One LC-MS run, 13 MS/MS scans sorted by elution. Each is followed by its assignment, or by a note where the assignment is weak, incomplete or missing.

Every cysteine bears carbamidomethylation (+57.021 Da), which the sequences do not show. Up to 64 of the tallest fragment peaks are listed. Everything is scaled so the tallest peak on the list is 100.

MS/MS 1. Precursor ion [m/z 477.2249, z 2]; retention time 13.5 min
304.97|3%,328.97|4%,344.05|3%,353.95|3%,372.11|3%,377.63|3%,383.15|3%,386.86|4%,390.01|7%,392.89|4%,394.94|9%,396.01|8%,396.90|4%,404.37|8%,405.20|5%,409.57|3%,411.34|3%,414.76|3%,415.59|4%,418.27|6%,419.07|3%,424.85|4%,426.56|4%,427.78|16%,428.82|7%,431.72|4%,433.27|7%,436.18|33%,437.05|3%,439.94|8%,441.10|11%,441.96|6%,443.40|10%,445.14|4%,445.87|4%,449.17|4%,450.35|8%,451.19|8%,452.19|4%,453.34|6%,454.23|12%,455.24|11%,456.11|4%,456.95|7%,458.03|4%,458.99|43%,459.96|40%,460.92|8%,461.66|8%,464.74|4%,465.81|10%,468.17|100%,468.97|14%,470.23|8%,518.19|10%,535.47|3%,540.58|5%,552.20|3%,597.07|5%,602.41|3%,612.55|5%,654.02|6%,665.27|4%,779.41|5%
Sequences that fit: {"SSNFNTQR": "80%"}
Peak annotations:
404.37,y3
518.19,y4
665.27,y5
436.18,b4
468.17,prec-H2O²⁺
437.05,b4 13C

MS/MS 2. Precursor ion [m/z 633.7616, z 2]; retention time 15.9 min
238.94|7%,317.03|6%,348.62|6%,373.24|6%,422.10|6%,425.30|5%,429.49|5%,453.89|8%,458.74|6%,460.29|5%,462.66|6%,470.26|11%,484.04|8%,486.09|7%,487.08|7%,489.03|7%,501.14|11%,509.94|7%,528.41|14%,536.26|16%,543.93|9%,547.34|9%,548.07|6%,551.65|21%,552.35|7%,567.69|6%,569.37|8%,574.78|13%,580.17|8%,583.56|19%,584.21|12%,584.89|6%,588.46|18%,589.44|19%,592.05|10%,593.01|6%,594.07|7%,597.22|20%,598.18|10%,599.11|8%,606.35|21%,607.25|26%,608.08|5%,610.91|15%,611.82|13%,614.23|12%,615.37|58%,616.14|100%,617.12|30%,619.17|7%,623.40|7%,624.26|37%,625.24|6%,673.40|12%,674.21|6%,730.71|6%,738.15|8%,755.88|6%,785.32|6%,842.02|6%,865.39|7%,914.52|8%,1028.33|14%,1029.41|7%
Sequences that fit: {"THNEDMNYSR": "80%"}
Peak annotations:
425.30,y3
785.32,y6
1028.33,y8
583.56,y9²⁺
597.22,b5
580.17,b5-NH3
624.26,prec-H2O²⁺
598.18,b5 13C
1029.41,y8 13C

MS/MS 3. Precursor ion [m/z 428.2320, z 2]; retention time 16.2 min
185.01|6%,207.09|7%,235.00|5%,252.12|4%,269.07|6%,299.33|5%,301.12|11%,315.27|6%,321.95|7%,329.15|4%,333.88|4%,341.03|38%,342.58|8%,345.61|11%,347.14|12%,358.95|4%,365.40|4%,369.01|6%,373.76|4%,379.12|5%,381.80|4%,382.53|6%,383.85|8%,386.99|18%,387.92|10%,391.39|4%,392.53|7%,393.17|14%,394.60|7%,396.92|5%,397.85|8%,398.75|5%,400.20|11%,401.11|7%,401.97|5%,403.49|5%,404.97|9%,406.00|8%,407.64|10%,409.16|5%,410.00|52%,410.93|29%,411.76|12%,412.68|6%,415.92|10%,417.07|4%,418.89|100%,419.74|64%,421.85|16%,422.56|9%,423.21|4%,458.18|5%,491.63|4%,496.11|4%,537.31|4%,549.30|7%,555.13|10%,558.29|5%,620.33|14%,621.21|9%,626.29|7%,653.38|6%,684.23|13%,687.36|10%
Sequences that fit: {"APESAVPGK": "45%"}
Peak annotations:
301.12,y3
400.20,y4
558.29,y6
687.36,y7
555.13,b6
537.31,b6-H2O
418.89,prec-H2O²⁺

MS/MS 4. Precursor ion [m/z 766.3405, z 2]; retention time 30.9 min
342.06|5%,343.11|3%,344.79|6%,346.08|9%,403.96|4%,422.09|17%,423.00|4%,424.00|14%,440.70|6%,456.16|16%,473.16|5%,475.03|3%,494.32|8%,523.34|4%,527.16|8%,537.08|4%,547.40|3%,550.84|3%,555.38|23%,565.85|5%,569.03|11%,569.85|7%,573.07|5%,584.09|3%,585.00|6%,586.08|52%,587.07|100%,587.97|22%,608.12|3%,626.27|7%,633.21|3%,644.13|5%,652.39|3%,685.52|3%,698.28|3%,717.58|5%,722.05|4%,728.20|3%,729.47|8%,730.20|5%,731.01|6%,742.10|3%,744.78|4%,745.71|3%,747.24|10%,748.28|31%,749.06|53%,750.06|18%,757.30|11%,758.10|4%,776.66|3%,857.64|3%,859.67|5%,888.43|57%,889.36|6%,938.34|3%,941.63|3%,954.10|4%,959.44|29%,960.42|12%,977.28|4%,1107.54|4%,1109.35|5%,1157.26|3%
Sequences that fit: {"EGGDDVAPESAEVEK": "45%"}
Peak annotations:
888.43,y8
959.44,y9
587.07,y11²⁺
573.07,b6
456.16,b5-H2O
555.38,b6-H2O
626.27,b7-H2O
757.30,prec-H2O²⁺
889.36,y8 13C
960.42,y9 13C

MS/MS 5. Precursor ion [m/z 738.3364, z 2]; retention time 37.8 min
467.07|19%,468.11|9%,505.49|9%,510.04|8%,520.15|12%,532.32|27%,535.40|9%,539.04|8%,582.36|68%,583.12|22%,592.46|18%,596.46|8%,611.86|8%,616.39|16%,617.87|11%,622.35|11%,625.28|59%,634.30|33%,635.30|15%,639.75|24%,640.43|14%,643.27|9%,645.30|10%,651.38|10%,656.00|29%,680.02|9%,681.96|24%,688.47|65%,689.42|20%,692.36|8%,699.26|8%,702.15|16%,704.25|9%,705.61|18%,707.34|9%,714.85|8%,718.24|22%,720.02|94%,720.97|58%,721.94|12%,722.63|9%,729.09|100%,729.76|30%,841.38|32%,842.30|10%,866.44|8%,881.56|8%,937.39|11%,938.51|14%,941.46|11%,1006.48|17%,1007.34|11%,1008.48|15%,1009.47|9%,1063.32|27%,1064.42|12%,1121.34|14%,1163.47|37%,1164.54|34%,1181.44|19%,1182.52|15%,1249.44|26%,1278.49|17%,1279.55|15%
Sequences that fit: {"LLGEGPDSGDGAMEK": "75%"}
Peak annotations:
707.34,y7
1006.48,y10
1063.32,y11
532.32,y11²⁺
1249.44,y13
625.28,y13²⁺
681.96,y14²⁺
941.46,b10
539.04,a6
729.09,prec-H2O²⁺
1007.34,y10 13C
1064.42,y11 13C

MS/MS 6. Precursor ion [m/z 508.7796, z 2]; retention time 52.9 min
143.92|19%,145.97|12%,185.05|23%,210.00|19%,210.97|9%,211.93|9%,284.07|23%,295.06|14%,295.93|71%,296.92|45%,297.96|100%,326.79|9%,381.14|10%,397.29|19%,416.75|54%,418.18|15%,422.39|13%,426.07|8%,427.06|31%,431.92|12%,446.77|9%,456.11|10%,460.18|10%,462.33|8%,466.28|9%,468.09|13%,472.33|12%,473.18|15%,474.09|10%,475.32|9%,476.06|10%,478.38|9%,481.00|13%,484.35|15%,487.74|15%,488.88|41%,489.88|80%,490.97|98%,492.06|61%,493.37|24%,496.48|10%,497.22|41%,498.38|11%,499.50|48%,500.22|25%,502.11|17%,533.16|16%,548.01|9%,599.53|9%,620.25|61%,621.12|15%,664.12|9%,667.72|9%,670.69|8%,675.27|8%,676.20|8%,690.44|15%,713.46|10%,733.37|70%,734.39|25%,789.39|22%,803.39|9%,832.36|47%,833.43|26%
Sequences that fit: {"ALVISDWGR": "95%"}
Modified residues: none; Precursor mass error: -0.4 ppm; Backbone bonds with an ion: 6 of 8
Peak annotations:
418.18,y3
533.16,y4
620.25,y5
733.37,y6
832.36,y7
416.75,y7²⁺
473.18,y8²⁺
185.05,b2
284.07,b3
397.29,b4
484.35,b5
466.28,b5-H2O
499.50,prec-H2O²⁺
621.12,y5 13C
734.39,y6 13C
833.43,y7 13C

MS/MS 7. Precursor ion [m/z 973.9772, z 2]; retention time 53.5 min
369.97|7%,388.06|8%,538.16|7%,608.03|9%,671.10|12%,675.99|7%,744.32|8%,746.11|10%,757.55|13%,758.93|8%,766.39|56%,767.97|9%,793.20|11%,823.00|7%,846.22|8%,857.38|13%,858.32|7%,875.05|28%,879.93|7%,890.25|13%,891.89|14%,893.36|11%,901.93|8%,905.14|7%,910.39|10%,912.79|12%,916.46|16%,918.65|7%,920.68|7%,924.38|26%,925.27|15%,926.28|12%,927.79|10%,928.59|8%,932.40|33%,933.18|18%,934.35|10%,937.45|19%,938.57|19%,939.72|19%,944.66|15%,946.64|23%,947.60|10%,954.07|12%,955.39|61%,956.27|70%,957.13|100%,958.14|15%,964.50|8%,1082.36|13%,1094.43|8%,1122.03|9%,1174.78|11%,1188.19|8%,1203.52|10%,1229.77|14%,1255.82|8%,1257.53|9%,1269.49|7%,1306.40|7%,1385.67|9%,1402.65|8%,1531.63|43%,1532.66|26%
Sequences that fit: {"TSNIPQSSDCLGAENLIK": "80%"}
Peak annotations:
744.32,y7
857.38,y8
1531.63,y14
766.39,y14²⁺
823.00,y15²⁺
879.93,y16²⁺
1203.52,b11
757.55,y14-H2O²⁺
388.06,a4
858.32,y8 13C
1532.66,y14 13C

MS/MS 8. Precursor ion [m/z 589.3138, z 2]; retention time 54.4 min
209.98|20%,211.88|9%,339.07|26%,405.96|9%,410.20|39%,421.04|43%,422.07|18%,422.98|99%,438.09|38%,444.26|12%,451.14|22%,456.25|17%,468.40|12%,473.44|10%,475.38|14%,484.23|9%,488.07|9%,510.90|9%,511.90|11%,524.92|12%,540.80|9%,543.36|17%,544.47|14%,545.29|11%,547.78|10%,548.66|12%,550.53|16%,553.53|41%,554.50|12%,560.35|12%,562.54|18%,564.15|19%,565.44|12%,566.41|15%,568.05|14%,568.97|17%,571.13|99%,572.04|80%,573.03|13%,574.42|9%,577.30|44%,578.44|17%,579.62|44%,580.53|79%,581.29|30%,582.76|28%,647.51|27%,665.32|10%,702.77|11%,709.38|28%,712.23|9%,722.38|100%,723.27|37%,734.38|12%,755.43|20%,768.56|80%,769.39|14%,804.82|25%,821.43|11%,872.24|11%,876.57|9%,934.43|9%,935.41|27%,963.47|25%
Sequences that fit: {"ELNVGDVYLR": "98%"}
Modified residues: none; Precursor mass error: -0.7 ppm; Backbone bonds with an ion: 6 of 9
Peak annotations:
451.14,y3
665.32,y5
722.38,y6
821.43,y7
935.41,y8
468.40,y8²⁺
524.92,y9²⁺
456.25,b4
339.07,b3-H2O
438.09,b4-H2O
709.38,b7-H2O
580.53,prec-H2O²⁺
723.27,y6 13C

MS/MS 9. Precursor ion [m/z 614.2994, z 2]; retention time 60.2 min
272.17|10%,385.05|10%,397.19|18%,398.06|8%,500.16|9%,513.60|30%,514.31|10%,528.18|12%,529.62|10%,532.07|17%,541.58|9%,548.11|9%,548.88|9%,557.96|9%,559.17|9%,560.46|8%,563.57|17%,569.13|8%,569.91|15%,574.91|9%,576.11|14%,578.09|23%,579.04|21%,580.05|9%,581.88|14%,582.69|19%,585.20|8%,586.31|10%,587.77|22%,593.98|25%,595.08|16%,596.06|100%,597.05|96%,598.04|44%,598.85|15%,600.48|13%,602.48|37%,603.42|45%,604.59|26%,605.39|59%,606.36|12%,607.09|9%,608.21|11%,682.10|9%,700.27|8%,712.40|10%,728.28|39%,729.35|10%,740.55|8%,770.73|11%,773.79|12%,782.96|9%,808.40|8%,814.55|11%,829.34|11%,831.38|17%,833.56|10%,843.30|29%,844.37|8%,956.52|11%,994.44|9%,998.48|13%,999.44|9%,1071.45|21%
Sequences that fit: {"GVDLDSLMYSK": "95%"}
Modified residues: none; Precursor mass error: -0.8 ppm; Backbone bonds with an ion: 7 of 10
Peak annotations:
397.19,y3
528.18,y4
728.28,y6
843.30,y7
956.52,y8
1071.45,y9
272.17,b3
385.05,b4
500.16,b5
700.27,b7
831.38,b8
994.44,b9
569.13,b6-H2O
605.39,prec-H2O²⁺
729.35,y6 13C
844.37,y7 13C

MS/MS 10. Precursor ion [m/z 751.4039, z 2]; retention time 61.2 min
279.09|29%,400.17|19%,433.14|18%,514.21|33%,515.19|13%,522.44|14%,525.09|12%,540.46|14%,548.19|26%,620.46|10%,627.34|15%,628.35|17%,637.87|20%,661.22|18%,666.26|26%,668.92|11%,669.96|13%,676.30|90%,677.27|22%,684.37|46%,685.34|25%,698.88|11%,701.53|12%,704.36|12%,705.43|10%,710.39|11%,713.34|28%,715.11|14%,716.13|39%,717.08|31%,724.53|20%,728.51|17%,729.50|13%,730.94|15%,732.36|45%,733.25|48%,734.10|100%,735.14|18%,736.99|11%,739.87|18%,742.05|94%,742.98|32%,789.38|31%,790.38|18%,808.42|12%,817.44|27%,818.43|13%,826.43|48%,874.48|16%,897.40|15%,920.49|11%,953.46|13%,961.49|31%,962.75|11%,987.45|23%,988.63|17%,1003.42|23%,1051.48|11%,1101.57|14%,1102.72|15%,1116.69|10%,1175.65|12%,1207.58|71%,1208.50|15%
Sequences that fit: {"VASQLDVLPGAEFR": "90%"}
Modified residues: none; Precursor mass error: -0.3 ppm; Backbone bonds with an ion: 5 of 13
Peak annotations:
676.30,y6
789.38,y7
1003.42,y9
1116.69,y10
713.34,b7
826.43,b8
1051.48,b11
433.14,y3-H2O
808.42,b8-H2O
742.05,prec-H2O²⁺
677.27,y6 13C
790.38,y7 13C

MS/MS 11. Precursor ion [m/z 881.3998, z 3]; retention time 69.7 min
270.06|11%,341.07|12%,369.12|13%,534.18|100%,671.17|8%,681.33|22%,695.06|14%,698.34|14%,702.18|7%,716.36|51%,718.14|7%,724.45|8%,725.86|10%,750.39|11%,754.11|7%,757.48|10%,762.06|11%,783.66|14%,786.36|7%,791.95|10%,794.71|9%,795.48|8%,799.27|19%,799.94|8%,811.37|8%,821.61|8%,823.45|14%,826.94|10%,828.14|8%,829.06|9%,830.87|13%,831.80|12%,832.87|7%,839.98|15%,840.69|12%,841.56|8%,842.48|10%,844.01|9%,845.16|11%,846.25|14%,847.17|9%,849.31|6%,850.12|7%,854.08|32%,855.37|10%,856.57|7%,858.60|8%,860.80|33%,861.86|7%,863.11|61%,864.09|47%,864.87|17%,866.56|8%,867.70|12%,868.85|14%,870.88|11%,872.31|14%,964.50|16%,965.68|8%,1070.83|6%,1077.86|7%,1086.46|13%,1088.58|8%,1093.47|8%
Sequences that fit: none found

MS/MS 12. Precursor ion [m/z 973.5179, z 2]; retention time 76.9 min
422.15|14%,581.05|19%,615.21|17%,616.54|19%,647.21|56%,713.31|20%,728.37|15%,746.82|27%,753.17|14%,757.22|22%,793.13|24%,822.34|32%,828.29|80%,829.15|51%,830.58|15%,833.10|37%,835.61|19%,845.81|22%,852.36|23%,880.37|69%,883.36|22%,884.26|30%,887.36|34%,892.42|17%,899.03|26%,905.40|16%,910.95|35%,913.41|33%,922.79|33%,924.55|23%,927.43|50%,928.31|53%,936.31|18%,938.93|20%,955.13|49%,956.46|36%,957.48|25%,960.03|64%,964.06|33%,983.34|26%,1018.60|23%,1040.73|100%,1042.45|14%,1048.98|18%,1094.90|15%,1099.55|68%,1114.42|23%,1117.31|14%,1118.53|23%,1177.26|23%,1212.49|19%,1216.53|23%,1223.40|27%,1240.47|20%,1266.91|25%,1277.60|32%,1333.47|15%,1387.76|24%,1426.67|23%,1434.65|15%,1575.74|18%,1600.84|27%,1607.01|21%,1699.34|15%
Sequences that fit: unassigned

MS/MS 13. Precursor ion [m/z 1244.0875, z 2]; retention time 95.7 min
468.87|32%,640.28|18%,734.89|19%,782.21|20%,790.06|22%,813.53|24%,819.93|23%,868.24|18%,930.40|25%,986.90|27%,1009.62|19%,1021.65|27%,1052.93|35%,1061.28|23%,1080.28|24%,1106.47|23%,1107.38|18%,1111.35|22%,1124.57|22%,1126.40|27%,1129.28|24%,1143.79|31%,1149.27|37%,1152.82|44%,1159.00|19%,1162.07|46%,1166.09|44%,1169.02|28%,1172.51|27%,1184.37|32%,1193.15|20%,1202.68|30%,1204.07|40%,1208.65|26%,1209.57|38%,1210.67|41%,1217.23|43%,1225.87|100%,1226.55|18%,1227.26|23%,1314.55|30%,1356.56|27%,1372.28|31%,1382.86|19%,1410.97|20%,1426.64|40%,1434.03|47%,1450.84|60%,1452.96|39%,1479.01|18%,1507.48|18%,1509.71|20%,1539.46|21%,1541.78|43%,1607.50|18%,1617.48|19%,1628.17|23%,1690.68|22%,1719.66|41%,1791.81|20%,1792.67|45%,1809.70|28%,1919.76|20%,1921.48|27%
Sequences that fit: {"AVANVIGATNDEDGVAQAIYDYAF": "65%"}
Peak annotations:
1061.28,y9
1217.23,y11
1690.68,y15
1919.76,y18
1426.64,b15
1809.70,b19
1607.50,b17-H2O
1792.67,b19-NH3
1791.81,y16 or b19-H2O

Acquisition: The peptides come from proteins digested with trypsin. Fragmentation technique: CID. Fragments were measured at unit resolution, so match them within 0.5 m/z.